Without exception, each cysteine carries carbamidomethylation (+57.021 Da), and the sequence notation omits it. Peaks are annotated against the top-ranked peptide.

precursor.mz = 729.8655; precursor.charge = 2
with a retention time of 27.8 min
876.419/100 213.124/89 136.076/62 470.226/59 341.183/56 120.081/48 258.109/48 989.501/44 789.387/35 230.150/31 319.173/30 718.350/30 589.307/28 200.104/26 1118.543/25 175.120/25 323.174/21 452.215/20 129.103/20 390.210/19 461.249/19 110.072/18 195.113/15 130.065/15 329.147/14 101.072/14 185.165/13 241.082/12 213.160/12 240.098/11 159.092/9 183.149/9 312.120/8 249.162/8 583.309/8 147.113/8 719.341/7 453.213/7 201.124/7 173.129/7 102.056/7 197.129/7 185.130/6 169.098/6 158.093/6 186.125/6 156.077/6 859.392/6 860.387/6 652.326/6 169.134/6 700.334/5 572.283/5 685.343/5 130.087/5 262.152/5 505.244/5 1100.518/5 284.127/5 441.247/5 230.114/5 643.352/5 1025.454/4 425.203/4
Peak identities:
- 175.120: y1 +R
- 262.152: y2 +S
- 319.173: y3 +G
- 390.210: y4 +A
- 461.249: y5 +A
- 589.307: y6 +Q
- 718.350: y7 +E
- 789.387: y8 +A
- 876.419: y9 +S
- 989.501: y10 +L
- 1118.543: y11 +E
- 213.124: b2 +[Formyl]-LA
- 341.183: b3 +Q
- 470.226: b4 +E
- 583.309: b5 +L
- 158.093: y1-NH3
- 572.283: y6-NH3
- 700.334: y7-H2O
- 859.392: y9-NH3
- 195.113: b2-H2O
- 323.174: b3-H2O
- 452.215: b4-H2O
- 652.326: b6-H2O
- 185.130: a2
- 173.129: int(LS-CO)
- 200.104: int(AQ)
- 201.124: int(LS)
- 230.114: int(QE-CO)
- 240.098: int(QE-H2O)
- 258.109: int(QE)
- 329.147: int(AQE)
- 101.072: imm(Q)
- 102.056: imm(E)
Putative peptide: [Formyl]-LAQELSAEQAAGSR (prob. 0.85); else something else (prob. 0.15)
Mods: formylation on the N-terminus; Formula: C59H99N19O24; Theoretical neutral mass: 1457.7110 Da; Precursor mass error: +3.7 ppm; Intensity explained: 69%; Backbone bonds with an ion: 12 of 13; Taxon: Nitrospira moscoviensis; Neutral mass: 1457.716 Da; Order not shown by the fragments: L1-A2

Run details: Sample origin: Nitrospira moscoviensis. The sample: strain: M-1; genome: NZ_CP011801.1; material: cells; medium: NOB mineral salts medium with nitrite; setting: membrane bioreactor, steady state; extract: membrane protein fraction (DDM solubilised). Protease for the digest: trypsin. Instrument for these spectra: Q Exactive.